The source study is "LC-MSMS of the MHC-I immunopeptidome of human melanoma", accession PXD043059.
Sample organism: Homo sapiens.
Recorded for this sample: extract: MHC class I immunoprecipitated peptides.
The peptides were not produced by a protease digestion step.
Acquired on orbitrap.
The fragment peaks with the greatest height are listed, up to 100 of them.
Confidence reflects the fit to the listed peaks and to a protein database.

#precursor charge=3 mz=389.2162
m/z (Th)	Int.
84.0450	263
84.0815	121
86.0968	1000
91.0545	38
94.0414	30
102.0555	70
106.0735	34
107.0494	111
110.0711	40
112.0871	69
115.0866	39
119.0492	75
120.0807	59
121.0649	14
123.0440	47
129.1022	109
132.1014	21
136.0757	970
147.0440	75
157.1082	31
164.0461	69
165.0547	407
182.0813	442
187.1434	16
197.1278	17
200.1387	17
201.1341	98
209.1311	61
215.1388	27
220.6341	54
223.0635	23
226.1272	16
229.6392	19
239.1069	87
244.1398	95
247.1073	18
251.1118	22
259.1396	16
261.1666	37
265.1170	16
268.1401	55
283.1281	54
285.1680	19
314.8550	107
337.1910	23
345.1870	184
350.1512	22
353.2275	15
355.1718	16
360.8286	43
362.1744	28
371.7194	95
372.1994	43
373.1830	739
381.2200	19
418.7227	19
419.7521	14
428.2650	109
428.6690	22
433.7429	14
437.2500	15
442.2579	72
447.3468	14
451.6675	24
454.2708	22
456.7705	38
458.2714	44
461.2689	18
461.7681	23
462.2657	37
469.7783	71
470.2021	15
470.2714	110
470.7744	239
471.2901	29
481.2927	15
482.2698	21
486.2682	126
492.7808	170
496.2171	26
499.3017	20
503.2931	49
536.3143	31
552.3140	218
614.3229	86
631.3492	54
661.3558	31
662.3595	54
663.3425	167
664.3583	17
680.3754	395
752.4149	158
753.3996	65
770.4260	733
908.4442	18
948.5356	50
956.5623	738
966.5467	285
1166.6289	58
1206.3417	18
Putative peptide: RSEIQRLTY, probability 0.99
Modifications: none | Chemical formula: C50H84N16O16 | Error: +1.4 ppm | Explained intensity: 61% | Backbone bonds with an ion: 7 of 8 | Protein's organism: Homo sapiens
Labelled peaks: immonium E-H2O at 84.0450; immonium L/I at 86.0968; immonium E at 102.0555; immonium R-NH3 at 112.0871; immonium Y at 136.0757; y1 at 182.0813; internal-LT-CO at 187.1434; internal-LT-H2O at 197.1278; internal-LT at 215.1388; b2-H2O at 226.1272; b2 at 244.1398; y2-H2O at 265.1170; y2 at 283.1281; internal-QR at 285.1680; a3 at 345.1870; b3-H2O at 355.1718; b3 at 373.1830; b7-NH3^2+ at 433.7429; b7^2+ at 442.2579; a4 at 458.2714; b4 at 486.2682; b8^2+ at 492.7808; internal-QRLT at 499.3017; y4 at 552.3140; b5 at 614.3229; y5-H2O at 662.3595; y5-NH3 at 663.3425; y5 at 680.3754; b6-H2O at 752.4149; b6-NH3 at 753.3996; b6 at 770.4260; b8-H2O at 966.5467